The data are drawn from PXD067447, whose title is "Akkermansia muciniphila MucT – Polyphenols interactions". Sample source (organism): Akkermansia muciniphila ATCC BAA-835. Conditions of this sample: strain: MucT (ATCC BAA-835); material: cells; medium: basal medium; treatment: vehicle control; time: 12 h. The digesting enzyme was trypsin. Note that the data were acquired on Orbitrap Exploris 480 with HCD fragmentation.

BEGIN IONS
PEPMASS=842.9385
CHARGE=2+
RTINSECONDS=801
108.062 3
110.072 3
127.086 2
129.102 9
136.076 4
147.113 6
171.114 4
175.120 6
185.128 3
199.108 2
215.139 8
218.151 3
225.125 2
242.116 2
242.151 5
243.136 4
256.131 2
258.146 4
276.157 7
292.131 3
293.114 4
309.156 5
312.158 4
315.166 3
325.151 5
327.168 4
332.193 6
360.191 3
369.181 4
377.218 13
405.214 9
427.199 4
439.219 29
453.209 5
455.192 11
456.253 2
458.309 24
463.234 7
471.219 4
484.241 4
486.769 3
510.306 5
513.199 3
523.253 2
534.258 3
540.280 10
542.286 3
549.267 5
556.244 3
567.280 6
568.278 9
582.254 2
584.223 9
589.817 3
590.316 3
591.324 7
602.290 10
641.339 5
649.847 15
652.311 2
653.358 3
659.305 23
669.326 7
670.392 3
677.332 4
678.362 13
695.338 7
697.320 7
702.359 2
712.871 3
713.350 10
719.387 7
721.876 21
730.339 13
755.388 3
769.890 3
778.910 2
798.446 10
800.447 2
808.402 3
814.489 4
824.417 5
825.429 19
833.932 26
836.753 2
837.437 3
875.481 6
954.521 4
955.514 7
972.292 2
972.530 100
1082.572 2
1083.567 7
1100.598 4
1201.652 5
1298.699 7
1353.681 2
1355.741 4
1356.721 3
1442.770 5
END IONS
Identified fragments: 147.11 y1 | 218.15 y2 | 332.19 y3 | 463.23 y4 | 591.32 y5 | 719.39 y6 | 875.48 y8 | 972.53 y9 | 486.77 y9^2 | 1100.60 y10 | 1201.65 y11 | 1298.70 y12 | 649.85 y12^2 | 678.36 y13^2 | 1442.77 y14 | 721.88 y14^2 | 243.14 b2 | 484.24 b5 | 713.35 b7 | 1353.68 b13 | 769.89 b15^2 | 129.10 y1-H2O | 315.17 y3-NH3 | 702.36 y6-NH3 | 955.51 y9-NH3 | 1083.57 y10-NH3 | 542.29 y10-NH3^2 | 641.34 y12-NH3^2 | 712.87 y14-H2O^2 | 225.13 b2-H2O | 312.16 b3-H2O | 369.18 b4-H2O | 567.28 b6-H2O | 695.34 b7-H2O | 215.14 a2 | 833.93 prec-H2O^2 | 171.11 PT-CO internal | 199.11 PT internal | 242.12 SGP internal | 256.13 GPT internal | 258.15 LSG internal | 309.16 PTQ-H2O internal | 327.17 PTQ internal | 510.31 PGVQK internal
Possible identities:
1) ELSGPTQPGVQKMNAK (0.99)
PTMs: none | Calculated mass: 1683.8614 Da | Precursor error: +0.6 ppm | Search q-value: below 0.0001 | Source protein: PDZ domain-containing protein (Amuc_2107, B2UPN8) | Location: 1154-1169 | Protein's organism: Akkermansia muciniphila